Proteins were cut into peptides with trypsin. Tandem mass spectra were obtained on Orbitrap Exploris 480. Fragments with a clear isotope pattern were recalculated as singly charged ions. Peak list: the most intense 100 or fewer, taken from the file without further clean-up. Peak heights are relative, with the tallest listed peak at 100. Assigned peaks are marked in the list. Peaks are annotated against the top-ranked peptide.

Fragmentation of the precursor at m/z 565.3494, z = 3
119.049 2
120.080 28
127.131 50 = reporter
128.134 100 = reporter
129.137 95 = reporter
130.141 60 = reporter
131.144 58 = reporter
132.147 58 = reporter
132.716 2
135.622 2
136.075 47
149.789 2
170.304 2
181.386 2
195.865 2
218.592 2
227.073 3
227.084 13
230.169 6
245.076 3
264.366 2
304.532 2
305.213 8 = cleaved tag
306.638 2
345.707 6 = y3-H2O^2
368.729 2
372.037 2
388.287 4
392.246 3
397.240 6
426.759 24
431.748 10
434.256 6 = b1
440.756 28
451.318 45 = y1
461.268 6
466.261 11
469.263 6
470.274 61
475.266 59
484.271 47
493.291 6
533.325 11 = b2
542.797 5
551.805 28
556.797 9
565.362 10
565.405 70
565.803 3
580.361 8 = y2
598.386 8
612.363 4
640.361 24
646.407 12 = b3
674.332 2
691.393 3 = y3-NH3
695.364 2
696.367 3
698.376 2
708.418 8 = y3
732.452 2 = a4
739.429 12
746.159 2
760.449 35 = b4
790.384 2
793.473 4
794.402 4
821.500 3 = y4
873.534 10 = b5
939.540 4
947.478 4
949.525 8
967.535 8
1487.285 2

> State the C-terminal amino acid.
Lysine, i.e. K.

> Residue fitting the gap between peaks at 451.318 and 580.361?
Gap of 129.043 observed, consistent with residue mass 129.043 for glutamate (E).

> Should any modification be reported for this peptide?
Yes, a TMTpro tag on the N-terminus and a TMTpro tag on K9.

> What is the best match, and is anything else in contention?
1. [+304.2071]-EVLNLLQEK[+304.2071] (99%)

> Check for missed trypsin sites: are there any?
Zero.

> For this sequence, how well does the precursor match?
Theoretical m/z = 565.3496, thus error = -0.4 ppm.

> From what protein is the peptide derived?
Monofunctional C1-tetrahydrofolate synthase, mitochondrial (Mthfd1l, B2GUZ3), residues 83 to 91.

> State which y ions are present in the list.
y1, y2, y3 and y4.